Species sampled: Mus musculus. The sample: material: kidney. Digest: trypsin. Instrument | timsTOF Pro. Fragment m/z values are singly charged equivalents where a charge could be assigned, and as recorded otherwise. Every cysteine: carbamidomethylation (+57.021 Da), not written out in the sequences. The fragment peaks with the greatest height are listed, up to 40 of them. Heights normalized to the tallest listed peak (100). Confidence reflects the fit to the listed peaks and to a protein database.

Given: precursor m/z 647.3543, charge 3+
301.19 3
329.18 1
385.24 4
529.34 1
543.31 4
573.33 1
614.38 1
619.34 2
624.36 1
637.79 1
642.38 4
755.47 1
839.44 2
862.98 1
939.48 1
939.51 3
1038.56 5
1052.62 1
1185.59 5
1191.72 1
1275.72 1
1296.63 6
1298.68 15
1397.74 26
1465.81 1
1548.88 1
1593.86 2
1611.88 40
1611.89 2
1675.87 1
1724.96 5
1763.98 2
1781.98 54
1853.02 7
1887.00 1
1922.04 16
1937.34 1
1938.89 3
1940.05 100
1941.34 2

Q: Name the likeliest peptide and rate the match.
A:
- SAGIK[hydroxyisobutyryl]VIM[Oxidation]VTGDHPITAK [highly likely, 90%]

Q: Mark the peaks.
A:
301.19	y3-18
329.18	b4
385.24	GIK[hydroxyisobutyryl] internal
529.34	y5
543.31	b5
624.36	b6-18
642.38	b6
755.47	b7
862.98	y15^2+
939.48	y9
1038.56	y10
1185.59	y11
1298.68	y12
1397.74	y13
1593.86	y14-18
1611.88	y14
1724.96	y15
1763.98	y16-18
1781.98	y16
1853.02	y17
1940.05	precursor

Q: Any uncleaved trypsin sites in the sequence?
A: Missed cleavages: none.

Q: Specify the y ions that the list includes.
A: y5, y9, y10, y11, y12, y13, y14, y15, y16 and y17.